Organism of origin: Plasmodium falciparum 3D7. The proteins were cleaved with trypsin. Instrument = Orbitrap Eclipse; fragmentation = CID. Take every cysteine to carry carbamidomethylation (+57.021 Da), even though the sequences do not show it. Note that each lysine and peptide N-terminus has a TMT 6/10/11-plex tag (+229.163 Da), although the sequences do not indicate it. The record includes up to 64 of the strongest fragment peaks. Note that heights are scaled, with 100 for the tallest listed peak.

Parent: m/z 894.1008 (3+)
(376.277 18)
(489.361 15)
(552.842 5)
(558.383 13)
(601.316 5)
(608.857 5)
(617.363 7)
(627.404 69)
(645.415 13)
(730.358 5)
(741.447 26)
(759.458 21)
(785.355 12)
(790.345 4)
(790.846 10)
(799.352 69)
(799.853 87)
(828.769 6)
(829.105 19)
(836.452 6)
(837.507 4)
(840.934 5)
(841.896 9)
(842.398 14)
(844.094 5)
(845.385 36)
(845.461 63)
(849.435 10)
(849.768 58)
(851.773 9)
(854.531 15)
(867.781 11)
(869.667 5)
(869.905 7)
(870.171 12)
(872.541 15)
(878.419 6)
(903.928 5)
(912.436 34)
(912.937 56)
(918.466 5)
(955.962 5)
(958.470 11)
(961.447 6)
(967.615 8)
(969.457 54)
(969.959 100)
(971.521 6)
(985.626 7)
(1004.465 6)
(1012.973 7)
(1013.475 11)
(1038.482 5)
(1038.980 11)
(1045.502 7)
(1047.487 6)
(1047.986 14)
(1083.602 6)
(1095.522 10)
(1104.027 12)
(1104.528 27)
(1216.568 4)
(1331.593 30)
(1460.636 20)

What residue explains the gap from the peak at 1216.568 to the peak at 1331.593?
Taking the difference yields 115.025, in agreement with aspartate (D), residue mass 115.027.

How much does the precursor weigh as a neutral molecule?
Using (m/z − 1.00728) × 3, the mass is 2679.281 Da.

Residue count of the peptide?
The peptide is 19 residues long.

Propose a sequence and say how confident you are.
{"QNEEDISGNDEHLLNSS(+79.97)IK": "95%"}

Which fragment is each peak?
376.28 y1 | 489.36 y2 | 1083.60 y7 | 918.47 y14 2+ | 601.32 b3 | 730.36 b4 | 845.39 b5 | 958.47 b6 | 1045.50 b7 | 1216.57 b9 | 1331.59 b10 | 1460.64 b11 | 799.35 b12 2+ | 912.44 b14 2+ | 969.46 b15 2+ | 1012.97 b16 2+ | 558.38 y3-H3PO4 | 645.42 y4-H3PO4 | 759.46 y5-H3PO4 | 872.54 y6-H3PO4 | 985.63 y7-H3PO4 | 790.35 b12-H2O 2+ | 790.85 b12-NH3 2+ | 903.93 b14-NH3 2+ | 1004.47 b16-NH3 2+ | 1047.49 b17-H3PO4 2+ | 1104.03 b18-H3PO4 2+ | 799.85 b12 2+ iso1 | 912.94 b14 2+ iso1 | 969.96 b15 2+ iso1 | 1013.48 b16 2+ iso1 | 1047.99 b17-H3PO4 2+ iso1 | 1104.53 b18-H3PO4 2+ iso1

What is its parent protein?
Protein transport protein SEC31 (PF3D7_0214100, O96221), residues 657 to 675.

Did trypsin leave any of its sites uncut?
Zero missed sites.

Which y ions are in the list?
y1, y2, y7 and y14.